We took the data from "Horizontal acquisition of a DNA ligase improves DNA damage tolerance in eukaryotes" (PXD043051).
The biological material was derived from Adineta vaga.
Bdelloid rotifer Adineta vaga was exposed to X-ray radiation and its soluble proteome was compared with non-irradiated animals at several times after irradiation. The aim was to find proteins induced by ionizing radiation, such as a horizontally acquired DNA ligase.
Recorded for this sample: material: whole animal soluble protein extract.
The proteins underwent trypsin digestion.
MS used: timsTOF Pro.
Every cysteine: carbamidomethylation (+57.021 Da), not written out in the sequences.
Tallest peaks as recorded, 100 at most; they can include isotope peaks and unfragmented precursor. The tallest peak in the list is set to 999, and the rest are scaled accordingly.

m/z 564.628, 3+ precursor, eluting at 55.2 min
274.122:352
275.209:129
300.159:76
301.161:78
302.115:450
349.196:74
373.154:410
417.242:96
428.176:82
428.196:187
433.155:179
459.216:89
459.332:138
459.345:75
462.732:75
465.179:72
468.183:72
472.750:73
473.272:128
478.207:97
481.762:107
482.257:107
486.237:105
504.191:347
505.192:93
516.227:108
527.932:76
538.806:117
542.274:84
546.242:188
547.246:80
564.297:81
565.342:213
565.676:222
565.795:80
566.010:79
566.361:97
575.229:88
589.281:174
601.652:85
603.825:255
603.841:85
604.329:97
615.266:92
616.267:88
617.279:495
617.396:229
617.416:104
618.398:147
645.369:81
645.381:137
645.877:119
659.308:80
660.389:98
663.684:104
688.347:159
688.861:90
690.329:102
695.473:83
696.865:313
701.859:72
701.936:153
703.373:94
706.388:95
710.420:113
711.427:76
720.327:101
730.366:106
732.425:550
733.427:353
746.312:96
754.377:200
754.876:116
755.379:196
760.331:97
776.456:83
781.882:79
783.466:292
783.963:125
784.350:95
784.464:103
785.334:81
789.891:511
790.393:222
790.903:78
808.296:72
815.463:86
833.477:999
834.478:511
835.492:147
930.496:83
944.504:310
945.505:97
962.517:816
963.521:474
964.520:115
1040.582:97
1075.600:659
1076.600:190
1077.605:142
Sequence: IADWMLETDGTALKK, 99%
Modified residues: none | Cleavages seen: 11 of 14 | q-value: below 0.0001 | Precursor neutral mass: 1690.862 Da | Residues the ladder does not order: G10-T11, A12-L13
Peak labels: internal-DW-CO at 274.122, y2 at 275.209, b3 at 300.159, internal-DW at 302.115, internal-ADW at 373.154, y8²⁺ at 417.242, internal-DWM at 433.155, y4 at 459.332, y9-H2O²⁺ at 472.750, y9²⁺ at 481.762, b4 at 486.237, internal-ADWM at 504.191, internal-ADWM isotope at 505.192, internal-DWML at 546.242, internal-DWML isotope at 547.246, a5 at 589.281, y11²⁺ at 603.825, y11²⁺ isotope at 604.329, b5 at 617.279, y6 at 617.396, y6 isotope at 618.398, y12-NH3²⁺ at 688.347, y12²⁺ at 696.865, b6 at 730.366, y7 at 732.425, y7 isotope at 733.427, y13²⁺ at 754.377, y13²⁺ isotope at 754.876, y13²⁺ 2nd isotope at 755.379, y14²⁺ at 789.891, y14²⁺ isotope at 790.393, y8-H2O at 815.463, y8 at 833.477, y8 isotope at 834.478, y9-H2O at 944.504, y9-H2O isotope at 945.505, y9 at 962.517, y9 isotope at 963.521, y9 2nd isotope at 964.520, y10 at 1075.600, y10 isotope at 1076.600, y10 2nd isotope at 1077.605